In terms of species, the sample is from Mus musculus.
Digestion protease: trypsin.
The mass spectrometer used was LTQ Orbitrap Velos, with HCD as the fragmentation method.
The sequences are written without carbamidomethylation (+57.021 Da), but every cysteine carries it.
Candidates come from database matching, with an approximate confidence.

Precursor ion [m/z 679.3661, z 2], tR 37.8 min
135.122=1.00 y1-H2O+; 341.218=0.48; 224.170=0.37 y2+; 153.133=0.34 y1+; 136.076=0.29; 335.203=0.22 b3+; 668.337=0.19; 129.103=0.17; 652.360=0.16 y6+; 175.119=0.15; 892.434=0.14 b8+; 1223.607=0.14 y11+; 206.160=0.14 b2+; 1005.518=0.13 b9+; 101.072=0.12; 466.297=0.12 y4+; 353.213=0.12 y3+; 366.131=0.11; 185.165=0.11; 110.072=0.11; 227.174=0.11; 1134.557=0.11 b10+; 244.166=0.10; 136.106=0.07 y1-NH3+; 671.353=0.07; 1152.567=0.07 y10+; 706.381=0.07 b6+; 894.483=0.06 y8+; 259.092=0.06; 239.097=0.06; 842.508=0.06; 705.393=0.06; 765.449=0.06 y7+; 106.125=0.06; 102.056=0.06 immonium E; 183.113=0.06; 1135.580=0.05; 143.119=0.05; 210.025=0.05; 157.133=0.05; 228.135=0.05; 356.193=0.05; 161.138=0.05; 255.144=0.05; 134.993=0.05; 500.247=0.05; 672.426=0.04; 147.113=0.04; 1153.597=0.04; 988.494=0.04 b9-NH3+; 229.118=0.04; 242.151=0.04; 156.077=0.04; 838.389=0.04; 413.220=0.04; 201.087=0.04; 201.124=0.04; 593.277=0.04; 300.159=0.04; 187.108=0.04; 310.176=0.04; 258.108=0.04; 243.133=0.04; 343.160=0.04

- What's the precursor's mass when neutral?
  1356.718 Da, found by subtracting 1.00728 from the m/z and multiplying the difference by 2.

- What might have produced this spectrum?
  K(+6)AEEELGELEAK(+6) (very high, 99%)

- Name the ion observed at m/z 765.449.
  It is y7+ at m/z 765.449: the last 7 residues (LGELEAK), charge 1+.

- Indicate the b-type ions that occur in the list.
  b2, b3, b6, b8, b9 and b10.

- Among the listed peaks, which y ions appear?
  y1, y2, y3, y4, y6, y7, y8, y10 and y11.